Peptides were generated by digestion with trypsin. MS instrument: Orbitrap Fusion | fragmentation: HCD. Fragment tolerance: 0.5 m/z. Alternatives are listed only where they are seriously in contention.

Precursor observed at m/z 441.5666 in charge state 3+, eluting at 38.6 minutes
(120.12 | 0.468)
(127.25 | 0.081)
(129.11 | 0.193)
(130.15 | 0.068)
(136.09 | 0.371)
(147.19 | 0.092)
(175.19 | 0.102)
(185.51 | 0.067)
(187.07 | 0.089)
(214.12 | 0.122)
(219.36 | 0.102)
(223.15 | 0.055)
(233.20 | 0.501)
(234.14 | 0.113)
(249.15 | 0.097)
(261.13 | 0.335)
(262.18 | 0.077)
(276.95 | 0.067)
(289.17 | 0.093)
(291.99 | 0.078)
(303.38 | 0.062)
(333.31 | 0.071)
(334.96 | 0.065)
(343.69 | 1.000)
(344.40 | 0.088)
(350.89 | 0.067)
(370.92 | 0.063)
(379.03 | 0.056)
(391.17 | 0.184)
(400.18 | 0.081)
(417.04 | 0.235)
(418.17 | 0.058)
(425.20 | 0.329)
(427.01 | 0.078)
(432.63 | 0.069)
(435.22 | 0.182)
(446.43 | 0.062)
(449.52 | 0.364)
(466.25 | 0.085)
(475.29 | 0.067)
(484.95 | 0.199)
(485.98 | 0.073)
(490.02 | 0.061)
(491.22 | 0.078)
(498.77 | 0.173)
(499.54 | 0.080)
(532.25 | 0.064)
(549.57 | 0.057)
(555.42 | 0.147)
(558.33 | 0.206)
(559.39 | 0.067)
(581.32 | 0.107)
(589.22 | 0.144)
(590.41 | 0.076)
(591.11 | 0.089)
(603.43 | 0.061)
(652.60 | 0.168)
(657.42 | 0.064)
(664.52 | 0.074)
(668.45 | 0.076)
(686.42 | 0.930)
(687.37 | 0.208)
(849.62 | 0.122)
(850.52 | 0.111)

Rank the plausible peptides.
GGVFLYPGDNRK [0.99]

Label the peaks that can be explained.
120.12 → imm. F
129.11 → y1-H2O
136.09 → imm. Y
147.19 → y1
214.12 → b3
303.38 → y2
343.69 → y6++
400.18 → y3-NH3
425.20 → y7++
532.25 → y4
555.42 → y9++
589.22 → y5
686.42 → y6
687.37 → y6 13C
849.62 → y7

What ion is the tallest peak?
The peak at m/z 343.69 is assigned to y6++, which represents the last 6 residues (PGDNRK), charge 2+.

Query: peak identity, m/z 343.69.
Ion: y6++. m/z: 343.69. Corresponds to the last 6 residues (PGDNRK), charge 2+.